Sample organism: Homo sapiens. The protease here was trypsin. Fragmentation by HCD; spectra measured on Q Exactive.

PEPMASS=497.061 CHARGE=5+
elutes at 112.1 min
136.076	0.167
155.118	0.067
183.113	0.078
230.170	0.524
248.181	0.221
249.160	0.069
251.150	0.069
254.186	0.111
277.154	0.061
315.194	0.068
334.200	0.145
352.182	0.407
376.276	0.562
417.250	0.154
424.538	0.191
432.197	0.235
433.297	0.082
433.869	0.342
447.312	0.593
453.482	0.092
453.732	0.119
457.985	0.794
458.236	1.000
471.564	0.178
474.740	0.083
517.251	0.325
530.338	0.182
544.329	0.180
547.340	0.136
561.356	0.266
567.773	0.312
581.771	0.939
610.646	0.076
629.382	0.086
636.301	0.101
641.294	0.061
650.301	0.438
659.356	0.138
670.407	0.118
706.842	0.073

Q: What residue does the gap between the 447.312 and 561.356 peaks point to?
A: The gap is 114.044, which matches asparagine (N), residue mass 114.043.

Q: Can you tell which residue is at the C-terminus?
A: The residue is lysine (K).

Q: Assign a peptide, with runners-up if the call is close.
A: (+229.16)-DRSDC(+57.02)LGEHLYVM(+15.99)VNAK(+229.16) (fairly confident)

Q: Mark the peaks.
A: 376.28: y1, 447.31: y2, 561.36: y3, 251.15: b2 2+, 352.18: b4 2+, 432.20: b5 2+, 517.25: b7 2+, 581.77: b8 2+, 650.30: b9 2+, 433.87: b9 3+, 706.84: b10 2+, 471.56: b10 3+, 544.33: y3-NH3, 641.29: b9-H2O 2+, 249.16: int(LY-CO), 277.15: int(LY), 136.08: imm(Y), 230.17: whole tag

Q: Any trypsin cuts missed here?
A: Count: 1. Location: after R2.

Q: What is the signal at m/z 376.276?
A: What appears at m/z 376.276 is y1, namely the last residue (K), charge 1+.

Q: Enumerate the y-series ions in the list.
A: y1, y2 and y3.

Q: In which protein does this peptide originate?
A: Methylosome subunit pICln (CLNS1A, P54105), residues 69 to 85.